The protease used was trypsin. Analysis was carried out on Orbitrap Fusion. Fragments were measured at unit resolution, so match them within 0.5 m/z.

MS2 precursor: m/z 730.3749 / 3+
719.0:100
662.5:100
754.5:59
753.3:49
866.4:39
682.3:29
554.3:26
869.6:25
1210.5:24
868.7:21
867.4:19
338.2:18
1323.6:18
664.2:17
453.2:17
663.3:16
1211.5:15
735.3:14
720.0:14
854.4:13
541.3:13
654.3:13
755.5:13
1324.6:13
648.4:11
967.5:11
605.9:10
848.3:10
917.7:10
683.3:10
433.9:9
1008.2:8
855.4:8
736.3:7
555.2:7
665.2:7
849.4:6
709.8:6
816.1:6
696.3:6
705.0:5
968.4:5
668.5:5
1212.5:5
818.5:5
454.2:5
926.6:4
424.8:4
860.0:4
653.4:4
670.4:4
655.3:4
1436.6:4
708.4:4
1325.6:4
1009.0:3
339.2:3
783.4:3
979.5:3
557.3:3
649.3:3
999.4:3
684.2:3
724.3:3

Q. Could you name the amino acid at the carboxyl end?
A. Arginine, symbol R.

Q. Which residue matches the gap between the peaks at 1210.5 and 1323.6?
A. For a gap of 113.1, the match is leucine or isoleucine (L/I), with residue mass 113.1.

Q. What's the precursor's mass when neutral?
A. Applying (m/z − 1.00728) × 3 yields 2188.103 Da.

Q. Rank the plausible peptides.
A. SPENIIAEIDQIIAQTDYR
ID confidence: 0.99

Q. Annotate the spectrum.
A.
m/z 338.2: y2
m/z 433.9: y7²⁺
m/z 453.2: y3
m/z 454.2: y3 iso1
m/z 541.3: b5
m/z 554.3: y4
m/z 555.2: y4 iso1
m/z 605.9: b11²⁺
m/z 653.4: b12-H2O²⁺
m/z 654.3: b6
m/z 655.3: b6 iso1
m/z 662.5: b12²⁺
m/z 664.2: y5-H2O
m/z 668.5: y11²⁺
m/z 682.3: y5
m/z 683.3: y5 iso1
m/z 708.4: b7-NH3
m/z 709.8: b13-H2O²⁺
m/z 719.0: b13²⁺
m/z 735.3: y6-H2O
m/z 736.3: y6-H2O iso1
m/z 753.3: y6
m/z 754.5: b14²⁺
m/z 816.1: y14-H2O²⁺
m/z 818.5: b15²⁺
m/z 848.3: y7-H2O
m/z 854.4: b8
m/z 855.4: b8 iso1
m/z 860.0: b16-H2O²⁺
m/z 866.4: y7
m/z 867.4: y7 iso1
m/z 917.7: b17-H2O²⁺
m/z 926.6: b17²⁺
m/z 967.5: b9
m/z 968.4: b9 iso1
m/z 979.5: y8
m/z 1008.2: b18²⁺
m/z 1210.5: b11
m/z 1211.5: b11 iso1
m/z 1323.6: b12
m/z 1324.6: b12 iso1
m/z 1436.6: b13

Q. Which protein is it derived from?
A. B12-binding domain-containing radical SAM protein (B2M23_05565, A0AAC9QSZ0), residues 224 to 242; number of other genes with the same peptide: 1.

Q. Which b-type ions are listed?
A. b5, b6, b8, b9, b11, b12, b13, b14, b15, b17 and b18.

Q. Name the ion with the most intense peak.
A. Peak m/z 719.0 -> b13²⁺: the first 13 residues (SPENIIAEIDQII), charge 2+.

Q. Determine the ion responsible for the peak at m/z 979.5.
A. At m/z 979.5: y8, corresponding to the last 8 residues (IIAQTDYR), charge 1+.